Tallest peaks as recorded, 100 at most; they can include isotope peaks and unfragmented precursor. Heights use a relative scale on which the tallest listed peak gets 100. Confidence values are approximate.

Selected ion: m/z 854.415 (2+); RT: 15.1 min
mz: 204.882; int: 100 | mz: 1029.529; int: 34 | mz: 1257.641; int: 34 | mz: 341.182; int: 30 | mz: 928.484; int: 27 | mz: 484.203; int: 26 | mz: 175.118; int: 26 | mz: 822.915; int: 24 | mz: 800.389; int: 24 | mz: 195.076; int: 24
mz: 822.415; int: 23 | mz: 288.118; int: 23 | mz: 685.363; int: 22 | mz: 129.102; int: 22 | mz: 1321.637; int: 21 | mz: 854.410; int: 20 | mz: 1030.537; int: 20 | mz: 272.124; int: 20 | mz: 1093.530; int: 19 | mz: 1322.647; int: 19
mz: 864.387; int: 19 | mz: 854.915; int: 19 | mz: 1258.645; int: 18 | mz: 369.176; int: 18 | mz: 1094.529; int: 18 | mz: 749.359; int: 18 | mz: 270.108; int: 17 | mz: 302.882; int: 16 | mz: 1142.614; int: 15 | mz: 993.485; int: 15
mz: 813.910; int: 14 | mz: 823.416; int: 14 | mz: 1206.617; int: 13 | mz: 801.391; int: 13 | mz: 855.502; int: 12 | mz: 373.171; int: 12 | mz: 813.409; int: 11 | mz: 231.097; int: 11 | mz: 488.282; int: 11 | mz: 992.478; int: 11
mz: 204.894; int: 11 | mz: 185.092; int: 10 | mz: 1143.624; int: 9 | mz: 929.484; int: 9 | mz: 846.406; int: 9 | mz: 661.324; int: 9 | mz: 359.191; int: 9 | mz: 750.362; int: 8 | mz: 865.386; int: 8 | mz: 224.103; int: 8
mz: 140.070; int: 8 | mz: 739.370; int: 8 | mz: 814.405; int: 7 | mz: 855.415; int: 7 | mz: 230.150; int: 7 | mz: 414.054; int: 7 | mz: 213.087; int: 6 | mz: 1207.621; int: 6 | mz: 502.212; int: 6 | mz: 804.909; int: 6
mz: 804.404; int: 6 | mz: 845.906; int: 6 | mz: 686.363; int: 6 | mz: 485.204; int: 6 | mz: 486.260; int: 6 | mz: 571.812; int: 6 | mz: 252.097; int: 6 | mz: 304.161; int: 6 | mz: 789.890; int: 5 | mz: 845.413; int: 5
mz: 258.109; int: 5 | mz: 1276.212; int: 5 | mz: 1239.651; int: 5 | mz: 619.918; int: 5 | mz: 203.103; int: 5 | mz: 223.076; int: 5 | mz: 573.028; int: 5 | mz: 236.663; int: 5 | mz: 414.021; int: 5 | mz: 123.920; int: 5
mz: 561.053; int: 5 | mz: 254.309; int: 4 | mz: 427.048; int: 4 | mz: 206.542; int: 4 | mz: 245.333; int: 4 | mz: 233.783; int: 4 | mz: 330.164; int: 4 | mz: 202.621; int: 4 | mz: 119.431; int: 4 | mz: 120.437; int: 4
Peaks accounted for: y1 at 175.118 | a2 at 203.103 | b2-18 at 213.087 | b2 at 231.097 | b3-18 at 270.108 | int. GVD at 272.124 | b3 at 288.118 | y2 at 304.161 | int. DLT at 330.164 | b4-18 at 369.176 | int. TGVD at 373.171 | b5-18 at 484.203 | b5-18 13C at 485.204 | y4 at 488.282 | b5 at 502.212 | y11^2 at 661.324 | y6-64 at 685.363 | y6-64 13C at 686.363 | y13^2 at 739.370 | y6 at 749.359 | y6 13C at 750.362 | y14^2 at 789.890 | y7-64 at 800.389 | y7-64 13C at 801.391 | p-64^2 at 822.415 | p-64^2 13C at 822.915 | p-64^2 13C2 at 823.416 | p-18^2 at 845.413 | p-17^2 at 845.906 | p-17^2 13C at 846.406 | p^2 at 854.410 | p^2 13C at 854.915 | p^2 13C2 at 855.415 | y7 at 864.387 | y7 13C at 865.386 | y8-64 at 928.484 | y8-64 13C at 929.484 | y8 at 992.478 | y9-64 at 1029.529 | y9-64 13C at 1030.537 | y9 at 1093.530 | y9 13C at 1094.529 | y10-64 at 1142.614 | y10-64 13C at 1143.624 | y10 at 1206.617 | y10 13C at 1207.621 | y11-64 at 1257.641 | y11-64 13C at 1258.645 | y11 at 1321.637 | y11 13C at 1322.647
Sequences that fit:
- ETGVDLTKDNM[+15.9949]ALQ[+0.9840]R	very high
Formula: C69H118N20O28S; Calculated monoisotopic mass: 1706.8145 Da; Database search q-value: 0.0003; From protein: Stress-70 protein, mitochondrial (Hspa9, P38647); Measured neutral mass: 1706.815 Da; Order not shown by the fragments: N10-M11, A12-L13

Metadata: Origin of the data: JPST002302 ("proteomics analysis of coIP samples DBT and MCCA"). The sample derives from Mus musculus. The sample: genotype: wild type; treatment: IgG control pull-down. Enzyme used for proteolysis: trypsin. Mass spectrometer Q Exactive, fragmentation HCD.